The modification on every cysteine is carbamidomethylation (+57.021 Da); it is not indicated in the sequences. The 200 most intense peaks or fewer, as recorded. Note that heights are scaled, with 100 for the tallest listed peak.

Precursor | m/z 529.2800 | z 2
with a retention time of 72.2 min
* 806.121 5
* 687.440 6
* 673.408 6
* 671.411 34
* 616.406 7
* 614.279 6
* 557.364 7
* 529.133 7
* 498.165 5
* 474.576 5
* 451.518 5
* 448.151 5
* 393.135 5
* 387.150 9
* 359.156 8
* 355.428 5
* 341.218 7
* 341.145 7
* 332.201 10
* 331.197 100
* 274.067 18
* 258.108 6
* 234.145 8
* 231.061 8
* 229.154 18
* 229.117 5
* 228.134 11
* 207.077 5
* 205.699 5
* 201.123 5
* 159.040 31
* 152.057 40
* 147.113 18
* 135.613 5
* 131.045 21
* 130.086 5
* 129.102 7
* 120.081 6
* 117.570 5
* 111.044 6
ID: (carb)-DDINLLPSK
Match probability: 99%
Alternatives: none
Mods: carbamylation on the N-terminus
Chemical formula: C45H76N12O17
Precursor error: +0.3 ppm
Neutral mass: 1056.545 Da
Order taken from the database: none
Interpreted peaks:
129.102	y1-H2O
130.086	y1-NH3
131.045	a1
147.113	y1
159.040	b1
201.123	internal DI-CO
228.134	internal IN
229.117	internal DI
234.145	y2
274.067	b2
331.197	y3
332.201	y3 isotope
341.218	internal INL
359.156	a3
387.150	b3
557.364	y5
614.279	b5
671.411	y6

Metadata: Taxon: Homo sapiens. Conditions of this sample: method: Q Exactive. Digest: trypsin. Fragment ions were generated by HCD.